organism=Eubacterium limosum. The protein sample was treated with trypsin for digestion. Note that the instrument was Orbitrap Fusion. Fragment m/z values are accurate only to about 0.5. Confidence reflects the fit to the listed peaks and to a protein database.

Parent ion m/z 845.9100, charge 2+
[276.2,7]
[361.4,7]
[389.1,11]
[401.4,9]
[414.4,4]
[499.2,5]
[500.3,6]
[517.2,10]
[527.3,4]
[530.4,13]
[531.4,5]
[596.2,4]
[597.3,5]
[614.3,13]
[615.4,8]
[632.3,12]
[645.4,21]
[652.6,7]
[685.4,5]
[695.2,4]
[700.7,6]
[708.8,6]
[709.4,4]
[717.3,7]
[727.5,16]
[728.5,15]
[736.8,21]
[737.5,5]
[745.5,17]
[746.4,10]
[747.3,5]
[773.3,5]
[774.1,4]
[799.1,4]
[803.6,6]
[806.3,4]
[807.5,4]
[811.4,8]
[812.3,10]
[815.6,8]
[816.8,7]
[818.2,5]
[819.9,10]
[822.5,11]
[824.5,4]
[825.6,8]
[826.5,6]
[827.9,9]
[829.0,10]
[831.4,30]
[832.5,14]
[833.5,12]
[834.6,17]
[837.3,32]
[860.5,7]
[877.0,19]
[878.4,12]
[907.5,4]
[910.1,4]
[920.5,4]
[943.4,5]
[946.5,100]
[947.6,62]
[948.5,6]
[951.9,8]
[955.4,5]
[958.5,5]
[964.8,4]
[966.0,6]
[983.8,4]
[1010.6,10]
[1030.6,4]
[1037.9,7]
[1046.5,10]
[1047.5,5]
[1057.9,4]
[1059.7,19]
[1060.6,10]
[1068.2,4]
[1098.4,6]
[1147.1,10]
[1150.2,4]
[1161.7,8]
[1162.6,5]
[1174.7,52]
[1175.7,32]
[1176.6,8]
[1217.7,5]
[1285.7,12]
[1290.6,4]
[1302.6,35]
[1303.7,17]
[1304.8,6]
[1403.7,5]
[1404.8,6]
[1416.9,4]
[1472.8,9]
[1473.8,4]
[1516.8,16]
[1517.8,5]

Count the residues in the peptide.
Length: 14 residues.

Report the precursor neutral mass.
The m/z less the proton mass (1.00728), all multiplied by 2, is 1689.805 Da.

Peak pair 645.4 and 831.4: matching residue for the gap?
Gap of 186.0 observed, consistent with residue mass 186.1 for tryptophan (W).

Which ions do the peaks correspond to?
y3 401.4, y4 530.4, y5 645.4, y6 831.4, y7 946.5, y8 1059.7, y9 1174.7, y10 1302.6, y12 1472.8, y12++ 736.8, b3 276.2, b4 389.1, b5 517.2, b6 632.3, b7 745.5, b8 860.5, b9 1046.5, b11 1290.6, b12 1403.7, b13 1516.8, y10-NH3 1285.7, b5-H2O 499.2, b5-NH3 500.3, b6-H2O 614.3, parent-H2O++ 837.3, y4 13C 531.4, b7 13C 746.4, y6 13C 832.5, y7 13C 947.6, b9 13C 1047.5, y8 13C 1060.6, y9 13C 1175.7, y10 13C 1303.7, y12 13C 1473.8, b13 13C 1517.8

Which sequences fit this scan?
SMGLQDIDWDEIIR (confident)

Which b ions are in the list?
b3, b4, b5, b6, b7, b8, b9, b11, b12 and b13.

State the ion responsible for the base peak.
The signal at m/z 946.5 is annotated y7: the last 7 residues (DWDEIIR), charge 1+.